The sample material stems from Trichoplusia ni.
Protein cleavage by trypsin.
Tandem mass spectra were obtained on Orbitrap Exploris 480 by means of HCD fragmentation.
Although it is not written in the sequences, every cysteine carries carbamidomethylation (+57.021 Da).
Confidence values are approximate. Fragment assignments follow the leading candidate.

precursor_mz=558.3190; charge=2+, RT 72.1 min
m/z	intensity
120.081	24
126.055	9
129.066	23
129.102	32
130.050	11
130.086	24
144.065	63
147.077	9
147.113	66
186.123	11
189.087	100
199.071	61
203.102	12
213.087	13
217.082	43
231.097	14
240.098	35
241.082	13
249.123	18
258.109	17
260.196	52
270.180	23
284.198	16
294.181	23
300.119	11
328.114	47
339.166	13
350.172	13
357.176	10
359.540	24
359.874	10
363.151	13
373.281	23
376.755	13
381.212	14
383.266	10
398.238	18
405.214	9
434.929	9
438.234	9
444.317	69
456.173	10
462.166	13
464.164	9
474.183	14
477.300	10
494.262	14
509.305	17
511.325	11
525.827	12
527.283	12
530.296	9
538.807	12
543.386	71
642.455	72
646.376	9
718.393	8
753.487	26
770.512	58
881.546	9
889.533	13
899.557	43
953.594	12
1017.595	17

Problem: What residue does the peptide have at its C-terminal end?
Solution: The residue is lysine (K).

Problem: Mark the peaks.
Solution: y1-H2O 129.102, y1-NH3 130.086, y1 147.113, a2 189.087, b2-H2O 199.071, int(TE-CO) 203.102, int(TE-H2O) 213.087, b2 217.082, int(TE) 231.097, int(EQ-H2O) 240.098, int(EQ) 258.109, y2 260.196, int(VVA) 270.180, int(VAI) 284.198, b3-H2O 328.114, int(EQV-H2O) 339.166, int(EQV) 357.176, y3 373.281, int(VVAI) 383.266, int(QVVA) 398.238, y4 444.317, b4-H2O 456.173, b4 474.183, y5 543.386, y6 642.455, y7-NH3 753.487, y7 770.512, y8-H2O 881.546, y8 899.557

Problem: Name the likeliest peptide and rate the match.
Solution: DTEQVVAILK (prob. 99%)

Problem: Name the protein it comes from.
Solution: Pre-mRNA-processing factor 19 (LOC113504409, A0A7E5WP71), residues 247 to 256.

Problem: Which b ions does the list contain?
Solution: b2 and b4.

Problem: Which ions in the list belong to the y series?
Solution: y1, y2, y3, y4, y5, y6, y7 and y8.